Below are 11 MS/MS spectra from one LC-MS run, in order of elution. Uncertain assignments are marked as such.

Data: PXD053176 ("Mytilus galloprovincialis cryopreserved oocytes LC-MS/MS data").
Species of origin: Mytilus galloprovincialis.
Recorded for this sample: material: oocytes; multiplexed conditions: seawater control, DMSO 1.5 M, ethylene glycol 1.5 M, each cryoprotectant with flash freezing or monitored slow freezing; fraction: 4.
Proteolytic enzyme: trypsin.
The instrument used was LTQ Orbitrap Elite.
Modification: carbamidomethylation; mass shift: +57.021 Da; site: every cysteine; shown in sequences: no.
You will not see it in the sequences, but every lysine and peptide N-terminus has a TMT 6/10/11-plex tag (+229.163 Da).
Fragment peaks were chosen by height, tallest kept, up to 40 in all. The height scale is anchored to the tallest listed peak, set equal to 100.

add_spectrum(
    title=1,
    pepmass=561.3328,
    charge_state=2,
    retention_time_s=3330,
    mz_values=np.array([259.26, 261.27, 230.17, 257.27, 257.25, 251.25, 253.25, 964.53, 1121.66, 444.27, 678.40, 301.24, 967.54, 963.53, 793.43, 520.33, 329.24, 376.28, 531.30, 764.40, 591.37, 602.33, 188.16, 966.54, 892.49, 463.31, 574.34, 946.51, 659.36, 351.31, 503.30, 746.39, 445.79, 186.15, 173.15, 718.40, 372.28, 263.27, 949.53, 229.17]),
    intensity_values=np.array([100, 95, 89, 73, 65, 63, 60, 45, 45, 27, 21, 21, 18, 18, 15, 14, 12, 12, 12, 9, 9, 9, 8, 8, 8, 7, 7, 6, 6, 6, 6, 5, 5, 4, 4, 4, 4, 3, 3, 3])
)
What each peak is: y1 +K at 376.28, y2 +S at 463.31, y3 +G at 520.33, y4 +A at 591.37, y5 +S at 678.40, y6 +D at 793.43, b1 +V at 329.24, b2 +D at 444.27, b3 +S at 531.30, b4 +A at 602.33, b5 +G at 659.36, b6 +S at 746.39, y4-NH3 at 574.34, a1 at 301.24, a3 at 503.30, a6 at 718.40, precursor at 1121.66, cleaved tag at 230.17
Call: VDSAGSK (firm, 99%)
Mods: only the fixed ones | Precursor error: +1.5 ppm | Source protein: Trafficking protein particle complex subunit 10 (MGAL_10B042497, A0A8B6EVC7)

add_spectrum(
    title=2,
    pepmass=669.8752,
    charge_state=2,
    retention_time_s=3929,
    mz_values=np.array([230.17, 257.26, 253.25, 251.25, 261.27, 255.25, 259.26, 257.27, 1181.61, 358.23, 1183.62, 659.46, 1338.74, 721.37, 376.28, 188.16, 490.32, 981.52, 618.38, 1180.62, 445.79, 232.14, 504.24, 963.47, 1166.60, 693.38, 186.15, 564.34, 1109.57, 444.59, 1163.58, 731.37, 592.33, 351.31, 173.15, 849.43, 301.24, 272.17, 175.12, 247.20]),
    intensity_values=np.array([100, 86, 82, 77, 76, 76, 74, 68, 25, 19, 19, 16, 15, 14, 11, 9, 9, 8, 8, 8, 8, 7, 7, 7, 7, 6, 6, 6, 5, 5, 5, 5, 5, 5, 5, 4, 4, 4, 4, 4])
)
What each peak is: y1 +K at 376.28, y2 +N at 490.32, y3 +Q at 618.38, y6 +SFE at 981.52, b1 +Q at 358.23, b3 +SF at 592.33, b4 +E at 721.37, b5 +Q at 849.43, b6 +N at 963.47, a3 at 564.34, a4 at 693.38, precursor at 1338.74, cleaved tag at 230.17
Call: QSFEQNK (good, 90%)
Mods: only the fixed ones | Precursor error: +1.0 ppm | Source protein: TOM1-like protein 2 (MGAL_10B092367A, A0A8B6GRI0)

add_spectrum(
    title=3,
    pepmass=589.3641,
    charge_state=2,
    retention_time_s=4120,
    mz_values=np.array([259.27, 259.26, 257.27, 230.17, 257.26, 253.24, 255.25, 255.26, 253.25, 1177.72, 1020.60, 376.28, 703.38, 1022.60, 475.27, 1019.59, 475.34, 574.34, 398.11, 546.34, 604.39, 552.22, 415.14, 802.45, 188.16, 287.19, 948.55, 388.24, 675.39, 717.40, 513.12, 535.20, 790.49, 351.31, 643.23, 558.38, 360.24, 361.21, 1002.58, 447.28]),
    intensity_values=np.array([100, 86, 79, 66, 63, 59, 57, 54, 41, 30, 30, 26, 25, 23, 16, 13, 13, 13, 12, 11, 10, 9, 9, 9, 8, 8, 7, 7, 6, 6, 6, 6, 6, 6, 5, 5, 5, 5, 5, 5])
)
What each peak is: y1 +K at 376.28, y2 +V at 475.34, y3 +E at 604.39, y5 +SV at 790.49, b1 +G at 287.19, b2 +T at 388.24, b3 +S at 475.27, b4 +V at 574.34, b5 +E at 703.38, b6 +V at 802.45, a2 at 360.24, a3 at 447.28, a4 at 546.34, a5 at 675.39, precursor at 1177.72, cleaved tag at 230.17
Call: GTSVEVK (good, 90%)
Mods: only the fixed ones | Precursor error: +1.4 ppm | Source protein: Formyltetrahydrofolate dehydrogenase (MGAL_10B092201A, A0A8B6EX80)

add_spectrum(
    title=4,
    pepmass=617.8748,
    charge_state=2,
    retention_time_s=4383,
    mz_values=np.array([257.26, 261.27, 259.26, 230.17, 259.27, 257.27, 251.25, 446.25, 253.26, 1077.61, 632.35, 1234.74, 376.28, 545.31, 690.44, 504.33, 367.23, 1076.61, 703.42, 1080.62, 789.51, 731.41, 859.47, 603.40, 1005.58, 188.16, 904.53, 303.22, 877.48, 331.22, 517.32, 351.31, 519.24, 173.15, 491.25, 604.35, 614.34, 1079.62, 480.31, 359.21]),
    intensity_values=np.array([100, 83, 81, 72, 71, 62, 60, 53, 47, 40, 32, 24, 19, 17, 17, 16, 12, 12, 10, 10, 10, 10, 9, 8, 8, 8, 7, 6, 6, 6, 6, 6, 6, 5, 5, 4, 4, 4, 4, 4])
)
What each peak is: y1 +K at 376.28, y2 +Q at 504.33, y3 +V at 603.40, y4 +S at 690.44, y5 +V at 789.51, y6 +D at 904.53, b1 +T at 331.22, b2 +D at 446.25, b3 +V at 545.31, b4 +S at 632.35, b5 +V at 731.41, b6 +Q at 859.47, b4-H2O at 614.34, a1 at 303.22, a3 at 517.32, a4 at 604.35, a5 at 703.42, precursor at 1234.74, cleaved tag at 230.17
Call: TDVSVQK (firm, 99%)
Mods: only the fixed ones | Precursor error: +1.3 ppm | Source protein: Protocadherin Fat 4 (MGAL_10B050667, A0A8B6C553)

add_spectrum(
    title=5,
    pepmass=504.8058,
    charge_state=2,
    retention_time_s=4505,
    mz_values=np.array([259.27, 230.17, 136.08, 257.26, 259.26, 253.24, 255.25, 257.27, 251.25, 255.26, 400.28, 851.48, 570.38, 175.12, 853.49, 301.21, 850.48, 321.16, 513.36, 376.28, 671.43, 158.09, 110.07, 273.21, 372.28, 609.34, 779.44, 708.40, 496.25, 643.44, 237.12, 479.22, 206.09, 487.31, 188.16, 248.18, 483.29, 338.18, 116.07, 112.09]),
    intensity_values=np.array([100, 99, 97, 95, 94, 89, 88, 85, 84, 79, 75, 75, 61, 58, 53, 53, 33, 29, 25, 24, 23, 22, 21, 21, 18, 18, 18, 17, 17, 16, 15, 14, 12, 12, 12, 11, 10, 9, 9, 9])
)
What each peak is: y1 +R at 175.12, y2 +Y at 338.18, y4 +GT at 496.25, y5 +I at 609.34, y6 +V at 708.40, b1 +A at 301.21, b2 +V at 400.28, b3 +I at 513.36, b4 +G at 570.38, b5 +T at 671.43, y1-NH3 at 158.09, y2-NH3 at 321.16, y4-NH3 at 479.22, a1 at 273.21, a2 at 372.28, a5 at 643.44, R-NH3 immonium at 112.09, Y immonium at 136.08, cleaved tag at 230.17
Call: AVIGTYR (firm, 99%)
Mods: only the fixed ones | Precursor error: +0.4 ppm | Source protein: Ig-like domain-containing protein (MGAL_10B015536, A0A8B6GLX4)

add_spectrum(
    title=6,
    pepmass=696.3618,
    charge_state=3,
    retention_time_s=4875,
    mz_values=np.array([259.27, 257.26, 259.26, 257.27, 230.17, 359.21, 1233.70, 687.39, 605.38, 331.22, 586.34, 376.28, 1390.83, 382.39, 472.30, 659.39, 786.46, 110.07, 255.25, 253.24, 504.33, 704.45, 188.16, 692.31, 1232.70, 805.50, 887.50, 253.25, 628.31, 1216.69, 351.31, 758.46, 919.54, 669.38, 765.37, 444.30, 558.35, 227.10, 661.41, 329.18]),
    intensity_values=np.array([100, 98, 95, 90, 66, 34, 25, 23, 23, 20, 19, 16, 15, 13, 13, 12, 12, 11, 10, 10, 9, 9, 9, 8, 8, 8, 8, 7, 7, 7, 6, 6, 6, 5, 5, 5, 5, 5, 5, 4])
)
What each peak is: y1 +K at 376.28, y4 +PTS at 661.41, b4 at 692.31, b4-CH4SO at 628.31, b5-CH4SO at 765.37, H immonium at 110.07, cleaved tag at 230.17
Call: M(ox)ADEHVCIGPAPTSK (tentative, 60%)

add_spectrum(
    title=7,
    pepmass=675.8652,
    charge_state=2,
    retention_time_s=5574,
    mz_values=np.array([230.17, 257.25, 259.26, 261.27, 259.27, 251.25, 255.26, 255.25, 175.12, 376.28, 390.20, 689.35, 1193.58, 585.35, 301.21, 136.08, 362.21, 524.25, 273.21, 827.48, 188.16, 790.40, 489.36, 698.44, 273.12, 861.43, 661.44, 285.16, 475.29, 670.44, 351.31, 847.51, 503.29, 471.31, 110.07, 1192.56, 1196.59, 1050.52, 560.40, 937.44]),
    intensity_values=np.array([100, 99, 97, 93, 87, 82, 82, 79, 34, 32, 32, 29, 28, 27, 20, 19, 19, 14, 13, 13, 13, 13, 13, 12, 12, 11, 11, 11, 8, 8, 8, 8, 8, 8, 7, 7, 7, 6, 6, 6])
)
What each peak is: y1 +R at 175.12, y4 +YAD at 524.25, y8 at 937.44, y9 +I at 1050.52, b1 +A at 301.21, b3 +IG at 471.31, b4 +N at 585.35, b5 +I at 698.44, b6 +E at 827.48, y2-NH3 at 273.12, a1 at 273.21, a5 at 670.44, Y immonium at 136.08, cleaved tag at 230.17
Call: AIGNIEYADR (firm, 99%)
Mods: only the fixed ones | Precursor error: +1.2 ppm | Source protein: Vitellogenin domain-containing protein (MGAL_10B068583, A0A8B6DJL7)
Likely interfering peptide: CIADTAIK (2+, m/z 675.40): y1 at 376.28, y2 at 489.36, b2 at 503.29, y3 at 560.40, y4 at 661.44, b4 at 689.35, b5 at 790.40, y6 at 847.51, b6 at 861.43

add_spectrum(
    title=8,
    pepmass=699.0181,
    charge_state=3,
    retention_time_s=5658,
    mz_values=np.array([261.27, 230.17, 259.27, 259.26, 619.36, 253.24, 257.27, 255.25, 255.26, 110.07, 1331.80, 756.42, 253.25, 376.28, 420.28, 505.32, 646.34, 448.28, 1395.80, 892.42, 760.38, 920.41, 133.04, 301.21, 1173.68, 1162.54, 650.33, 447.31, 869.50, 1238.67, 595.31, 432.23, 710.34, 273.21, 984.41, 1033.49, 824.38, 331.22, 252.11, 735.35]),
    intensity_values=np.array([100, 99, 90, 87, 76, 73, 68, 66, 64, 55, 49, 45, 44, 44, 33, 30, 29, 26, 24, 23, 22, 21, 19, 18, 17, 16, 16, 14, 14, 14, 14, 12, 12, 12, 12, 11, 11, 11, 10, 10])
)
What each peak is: y1 +K at 376.28, y2 +E at 505.32, y3 +N at 619.36, y4 +H at 756.42, y5 +I at 869.50, b1 +A at 301.21, b2 +F at 448.28, b3 +M(ox) at 595.31, b4 +D at 710.34, b5 +N at 824.38, b6 +C at 984.41, b4-CH4SO at 646.34, b5-CH4SO at 760.38, b6-CH4SO at 920.41, b7-CH4SO at 1033.49, b8-CH4SO at 1162.54, a1 at 273.21, a2 at 420.28, H immonium at 110.07, C(cam) immonium at 133.04, cleaved tag at 230.17
Call: AFM(ox)DNCLEIHNEK (firm, 99%)
Mods: oxidation on M3 | Precursor error: +2.1 ppm | Source protein: Long-chain-acyl-CoA dehydrogenase (MGAL_10B011038, A0A8B6FHR5)

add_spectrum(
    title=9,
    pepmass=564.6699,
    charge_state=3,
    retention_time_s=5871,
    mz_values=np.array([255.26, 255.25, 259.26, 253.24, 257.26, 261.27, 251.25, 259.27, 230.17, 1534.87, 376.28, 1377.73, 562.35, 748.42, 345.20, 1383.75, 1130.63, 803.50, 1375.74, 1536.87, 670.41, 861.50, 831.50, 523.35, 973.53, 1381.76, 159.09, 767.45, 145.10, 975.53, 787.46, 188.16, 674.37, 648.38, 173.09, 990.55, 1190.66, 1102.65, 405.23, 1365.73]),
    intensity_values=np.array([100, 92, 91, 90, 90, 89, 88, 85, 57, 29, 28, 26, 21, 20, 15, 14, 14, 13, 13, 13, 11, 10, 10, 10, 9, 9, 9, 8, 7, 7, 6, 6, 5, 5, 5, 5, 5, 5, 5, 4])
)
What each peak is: y1 +K at 376.28, y2 +W at 562.35, y4 +GE at 748.42, y5 +L at 861.50, y6 +E at 990.55, b1 +D at 345.20, b3 +KE at 831.50, y3-NH3 at 674.37, y6-NH3 at 973.53, a3 at 803.50, W immonium at 159.09, cleaved tag at 230.17
Call: DKELGEWK (good, 90%)
Mods: only the fixed ones | Precursor error: +1.0 ppm | Source protein: Cytochrome c oxidase subunit 4 (G5D8W4)

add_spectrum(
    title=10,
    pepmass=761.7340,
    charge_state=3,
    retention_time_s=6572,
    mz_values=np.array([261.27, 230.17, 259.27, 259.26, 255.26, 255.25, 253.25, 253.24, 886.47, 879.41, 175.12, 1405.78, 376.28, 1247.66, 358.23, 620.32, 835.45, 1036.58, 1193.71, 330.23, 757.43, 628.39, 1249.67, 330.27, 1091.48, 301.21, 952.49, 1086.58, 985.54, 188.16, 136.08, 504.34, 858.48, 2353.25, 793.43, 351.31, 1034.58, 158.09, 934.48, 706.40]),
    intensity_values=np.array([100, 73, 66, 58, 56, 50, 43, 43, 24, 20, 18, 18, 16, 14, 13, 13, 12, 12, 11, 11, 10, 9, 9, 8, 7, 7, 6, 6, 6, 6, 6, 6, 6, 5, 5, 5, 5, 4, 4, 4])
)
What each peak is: y1 +R at 175.12, y7 at 835.45, b1 +Q at 358.23, b3 +FD at 620.32, b6 +GSD at 879.41, b8 +PD at 1091.48, y1-NH3 at 158.09, a1 at 330.23, Y immonium at 136.08, cleaved tag at 230.17
Call: QFDGSDPDKPVYMAVR (good, 90%)
Mods: only the fixed ones | Precursor error: +1.3 ppm | Source protein: Cytochrome b5 heme-binding domain-containing protein (MGAL_10B090606, A0A8B6EGJ7)

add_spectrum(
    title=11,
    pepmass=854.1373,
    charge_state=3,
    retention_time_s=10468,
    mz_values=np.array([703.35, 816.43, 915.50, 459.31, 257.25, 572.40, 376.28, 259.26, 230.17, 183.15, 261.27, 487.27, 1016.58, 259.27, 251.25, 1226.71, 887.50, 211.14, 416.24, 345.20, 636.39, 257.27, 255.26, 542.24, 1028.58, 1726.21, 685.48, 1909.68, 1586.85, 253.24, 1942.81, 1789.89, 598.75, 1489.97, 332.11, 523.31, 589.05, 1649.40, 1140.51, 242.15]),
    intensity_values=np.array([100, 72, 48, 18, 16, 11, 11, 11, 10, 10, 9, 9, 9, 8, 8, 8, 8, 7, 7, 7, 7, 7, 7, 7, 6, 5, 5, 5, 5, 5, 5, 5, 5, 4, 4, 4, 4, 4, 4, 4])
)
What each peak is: y1 +K at 376.28, y2 +M(ox) at 523.31, y3 +I at 636.39, b1 +D at 345.20, b2 +A at 416.24, b3 +A at 487.27, b5 +TD at 703.35, b6 +L at 816.43, b7 +V at 915.50, b8 +I at 1028.58, y2-CH4SO at 459.31, y3-CH4SO at 572.40, y4-CH4SO at 685.48, y7-CH4SO at 1016.58, y9-CH4SO at 1226.71, a7 at 887.50, internal-PL-CO at 183.15, internal-PL at 211.14, internal-IQ at 242.15, internal-TDD at 332.11, internal-PLTDD at 542.24, cleaved tag at 230.17
Call: DAATDLVIQNPLTDDIIM(ox)K (firm, 99%)
Mods: oxidation on M18 | Precursor error: +1.1 ppm | Source protein: Uncharacterized protein (MGAL_10B007857, A0A8B6DKJ4)